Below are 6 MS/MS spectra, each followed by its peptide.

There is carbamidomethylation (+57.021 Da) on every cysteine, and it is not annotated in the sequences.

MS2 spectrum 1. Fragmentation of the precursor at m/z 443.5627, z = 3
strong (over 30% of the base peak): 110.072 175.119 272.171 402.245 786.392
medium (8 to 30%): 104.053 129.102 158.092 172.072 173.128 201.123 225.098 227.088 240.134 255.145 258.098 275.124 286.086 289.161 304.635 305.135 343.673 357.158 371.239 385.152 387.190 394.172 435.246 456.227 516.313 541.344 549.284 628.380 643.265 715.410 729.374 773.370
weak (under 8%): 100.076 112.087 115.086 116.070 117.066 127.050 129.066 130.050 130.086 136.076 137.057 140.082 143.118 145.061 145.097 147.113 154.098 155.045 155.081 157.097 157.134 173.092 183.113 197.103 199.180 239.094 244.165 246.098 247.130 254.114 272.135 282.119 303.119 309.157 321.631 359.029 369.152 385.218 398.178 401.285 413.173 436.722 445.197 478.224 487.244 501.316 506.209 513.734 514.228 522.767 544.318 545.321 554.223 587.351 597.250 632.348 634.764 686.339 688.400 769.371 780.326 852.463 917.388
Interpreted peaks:
mz,ion
110.072,imm H
112.087,imm R-NH3
155.045,b2-NH3
158.092,y1-NH3
172.072,b2
175.119,y1
343.673,y5(2+)
371.239,y3-H2O
387.190,y6(2+)
436.722,y7(2+)
487.244,y8(2+)
522.767,y9(2+)
549.284,y4
686.339,y5
773.370,y6
Candidates:
* GNIATVSHCITR, probability 99%

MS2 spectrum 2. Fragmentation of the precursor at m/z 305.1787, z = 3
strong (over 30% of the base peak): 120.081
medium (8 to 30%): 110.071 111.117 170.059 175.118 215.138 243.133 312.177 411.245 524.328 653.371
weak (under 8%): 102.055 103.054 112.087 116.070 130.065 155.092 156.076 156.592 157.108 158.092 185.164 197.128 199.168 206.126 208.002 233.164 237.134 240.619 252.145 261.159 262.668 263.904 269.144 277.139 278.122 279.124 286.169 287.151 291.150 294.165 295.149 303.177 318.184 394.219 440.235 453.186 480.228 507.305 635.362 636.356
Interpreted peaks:
mz,ion
102.055,imm E
110.071,imm H
112.087,imm R-NH3
120.081,imm F
156.592,y2(2+)
157.108,y1-H2O
158.092,y1-NH3
175.118,y1
206.126,y3(2+)
215.138,int(LE-CO)
233.164,a2
237.134,int(VH)
243.133,int(LE)
261.159,b2
262.668,y4(2+)
294.165,y2-H2O
295.149,y2-NH3
312.177,y2
318.184,y5-H2O(2+)
394.219,y3-NH3
411.245,y3
507.305,y4-NH3
524.328,y4
635.362,y5-H2O
653.371,y5
Candidates:
* FLELVHR, probability 99%

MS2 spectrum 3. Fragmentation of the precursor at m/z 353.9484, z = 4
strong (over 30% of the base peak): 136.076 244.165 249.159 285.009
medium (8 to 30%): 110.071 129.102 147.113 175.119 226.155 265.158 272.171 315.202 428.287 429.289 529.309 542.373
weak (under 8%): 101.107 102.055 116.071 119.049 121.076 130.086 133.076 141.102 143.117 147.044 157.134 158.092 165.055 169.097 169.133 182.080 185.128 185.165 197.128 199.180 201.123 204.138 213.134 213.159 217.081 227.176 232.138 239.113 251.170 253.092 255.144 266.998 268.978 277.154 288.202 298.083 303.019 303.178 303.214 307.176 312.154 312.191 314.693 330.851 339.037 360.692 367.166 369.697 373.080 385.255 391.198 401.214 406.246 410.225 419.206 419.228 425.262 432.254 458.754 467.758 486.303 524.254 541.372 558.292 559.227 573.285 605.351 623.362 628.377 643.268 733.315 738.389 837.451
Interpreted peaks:
mz,ion
101.107,imm K
102.055,imm E
129.102,y1-H2O
130.086,y1-NH3
147.113,y1
217.081,a2
265.158,y4(2+)
303.214,y2
314.693,y5(2+)
432.254,y3
529.309,y4
628.377,y5
Candidates:
* DEKGELLVPERK, probability 90%

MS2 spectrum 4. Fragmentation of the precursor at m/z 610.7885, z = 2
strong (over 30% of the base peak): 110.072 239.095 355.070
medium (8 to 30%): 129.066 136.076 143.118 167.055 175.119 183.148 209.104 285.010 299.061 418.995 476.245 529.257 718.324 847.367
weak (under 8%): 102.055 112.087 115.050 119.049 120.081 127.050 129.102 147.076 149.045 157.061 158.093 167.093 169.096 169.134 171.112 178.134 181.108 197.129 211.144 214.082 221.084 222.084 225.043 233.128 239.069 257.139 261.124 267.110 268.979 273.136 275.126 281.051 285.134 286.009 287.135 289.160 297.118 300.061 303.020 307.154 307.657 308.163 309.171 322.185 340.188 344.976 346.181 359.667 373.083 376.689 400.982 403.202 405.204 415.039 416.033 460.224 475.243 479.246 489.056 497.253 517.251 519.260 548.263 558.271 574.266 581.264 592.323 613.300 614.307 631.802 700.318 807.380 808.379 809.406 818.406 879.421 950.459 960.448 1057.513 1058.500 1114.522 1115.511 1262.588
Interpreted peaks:
mz,ion
102.055,imm E
110.072,imm H
112.087,imm R-NH3
136.076,imm Y
158.093,y1-NH3
175.119,y1
233.128,a2
261.124,b2
289.160,y2
340.188,int(PIE)
359.667,y5(2+)
529.257,y8(2+)
581.264,y4
700.318,y5-H2O
718.324,y5
847.367,y6
960.448,y7
1057.513,y8
Candidates:
* YPIEHYENR, probability 99%

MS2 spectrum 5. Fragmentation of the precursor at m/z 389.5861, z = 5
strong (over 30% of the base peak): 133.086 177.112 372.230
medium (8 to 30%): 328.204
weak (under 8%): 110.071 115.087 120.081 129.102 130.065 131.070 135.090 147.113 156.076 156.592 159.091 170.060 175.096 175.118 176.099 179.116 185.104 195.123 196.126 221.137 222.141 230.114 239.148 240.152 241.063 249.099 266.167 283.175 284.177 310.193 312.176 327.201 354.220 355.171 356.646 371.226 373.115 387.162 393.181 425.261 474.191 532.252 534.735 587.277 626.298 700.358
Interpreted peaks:
mz,ion
110.071,imm H
156.592,y2(2+)
159.091,imm W
175.118,y1
185.104,y3(2+)
266.167,a2
312.176,y2
356.646,b5(2+)
534.735,b8(2+)
626.298,y6
Candidates:
* HRCEEIWGHLAADGHR, probability 90%

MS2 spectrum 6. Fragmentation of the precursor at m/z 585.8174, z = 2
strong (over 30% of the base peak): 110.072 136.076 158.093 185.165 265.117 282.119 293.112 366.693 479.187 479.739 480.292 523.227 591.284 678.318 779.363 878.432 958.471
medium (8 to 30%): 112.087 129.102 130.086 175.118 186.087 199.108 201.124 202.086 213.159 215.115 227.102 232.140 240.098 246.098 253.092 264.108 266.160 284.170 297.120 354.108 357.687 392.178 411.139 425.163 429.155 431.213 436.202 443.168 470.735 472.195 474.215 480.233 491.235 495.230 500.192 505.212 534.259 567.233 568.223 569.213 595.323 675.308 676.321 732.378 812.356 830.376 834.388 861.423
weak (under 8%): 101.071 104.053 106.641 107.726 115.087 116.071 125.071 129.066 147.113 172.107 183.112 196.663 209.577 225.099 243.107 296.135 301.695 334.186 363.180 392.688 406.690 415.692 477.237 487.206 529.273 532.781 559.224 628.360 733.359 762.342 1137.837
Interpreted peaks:
mz,ion
110.072,imm H
129.102,y1-H2O
130.086,y1-NH3
147.113,y1
185.165,a2
213.159,b2
266.160,y2-H2O
284.170,y2
334.186,int(PVH)
357.687,y6-H2O(2+)
366.693,y6(2+)
431.213,y7(2+)
470.735,y8-H2O(2+)
479.187,int(PEHD)
479.739,y8(2+)
480.292,y4
529.273,y9(2+)
595.323,y5
675.308,int(PEHDPV)
732.378,y6
861.423,y7
958.471,y8
Candidates:
* LVPEHDPVHK, probability 99%

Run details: Cleavage enzyme: trypsin. Note that the data were acquired on Q Exactive HF with HCD fragmentation.